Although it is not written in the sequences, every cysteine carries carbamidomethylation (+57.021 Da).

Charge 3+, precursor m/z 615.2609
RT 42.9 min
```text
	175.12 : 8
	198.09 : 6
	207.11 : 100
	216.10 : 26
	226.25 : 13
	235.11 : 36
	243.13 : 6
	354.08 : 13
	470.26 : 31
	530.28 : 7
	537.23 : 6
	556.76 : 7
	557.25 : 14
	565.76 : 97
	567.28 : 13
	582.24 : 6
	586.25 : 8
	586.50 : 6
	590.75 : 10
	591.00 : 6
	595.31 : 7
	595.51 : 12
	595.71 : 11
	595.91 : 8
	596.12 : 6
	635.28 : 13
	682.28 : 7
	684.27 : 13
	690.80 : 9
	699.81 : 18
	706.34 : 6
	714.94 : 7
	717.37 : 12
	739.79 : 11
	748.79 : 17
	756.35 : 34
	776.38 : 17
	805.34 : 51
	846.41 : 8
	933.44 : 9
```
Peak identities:
ion	m/z
a_2	207.11
b_2	235.11
int LE	243.13
y_4	470.26
y_13^3	537.23
y_14^3	586.25
y_11-H3PO4^2	635.28
y_11^2	684.27
y_12-H3PO4^2	699.81
y_12-H2O^2	739.79
y_12^2	748.79
y_13-H3PO4^2	756.35
y_13^2	805.34
Match: SFLEDEDS[Phospho]DKQPPEK 90%
Elemental formula: C75H115N18O34P; Theoretical neutral mass: 1842.7561 Da; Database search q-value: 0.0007

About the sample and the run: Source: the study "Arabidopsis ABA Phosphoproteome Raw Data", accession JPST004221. The sample was obtained from Arabidopsis thaliana. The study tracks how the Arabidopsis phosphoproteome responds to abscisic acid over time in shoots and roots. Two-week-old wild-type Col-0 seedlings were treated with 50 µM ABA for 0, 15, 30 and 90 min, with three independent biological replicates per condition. Enzyme used for proteolysis: trypsin. MS/MS on Q Exactive, fragmentation by HCD.